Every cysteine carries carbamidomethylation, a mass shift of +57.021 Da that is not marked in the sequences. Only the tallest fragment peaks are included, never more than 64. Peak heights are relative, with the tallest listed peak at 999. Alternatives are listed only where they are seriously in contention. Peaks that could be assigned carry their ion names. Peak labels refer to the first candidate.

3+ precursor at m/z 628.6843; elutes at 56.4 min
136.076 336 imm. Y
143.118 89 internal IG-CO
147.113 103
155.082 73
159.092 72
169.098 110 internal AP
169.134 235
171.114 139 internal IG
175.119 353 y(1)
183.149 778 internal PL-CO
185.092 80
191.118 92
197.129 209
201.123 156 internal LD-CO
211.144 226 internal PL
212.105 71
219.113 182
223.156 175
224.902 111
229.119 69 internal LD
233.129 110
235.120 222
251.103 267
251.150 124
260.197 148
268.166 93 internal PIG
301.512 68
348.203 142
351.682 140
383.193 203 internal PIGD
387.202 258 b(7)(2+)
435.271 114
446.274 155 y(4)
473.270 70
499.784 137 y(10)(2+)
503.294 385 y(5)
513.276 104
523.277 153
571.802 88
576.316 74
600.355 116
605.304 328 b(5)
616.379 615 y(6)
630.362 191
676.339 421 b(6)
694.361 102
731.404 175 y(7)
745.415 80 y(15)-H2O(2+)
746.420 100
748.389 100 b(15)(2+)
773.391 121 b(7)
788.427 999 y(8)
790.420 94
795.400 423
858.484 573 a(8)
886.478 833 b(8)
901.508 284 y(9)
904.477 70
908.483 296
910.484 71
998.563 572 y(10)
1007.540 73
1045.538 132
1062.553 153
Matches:
1. YGRLDAPLPIGDLGGTLR (99%)
Chemical formula: C84H138N24O25; Share of listed intensity explained: 63%; Bonds covered: 12 of 17; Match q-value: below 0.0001; From protein: PhoH family protein (OGH68_23550, A0ABY6IBA5); Position in protein: 74-91; Organism: Streptomyces peucetius; Observed mass: 1883.031 Da

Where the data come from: Species: Streptomyces peucetius subsp. caesius. Cleaved with trypsin. How were the spectra acquired? On Q Exactive HF, using HCD.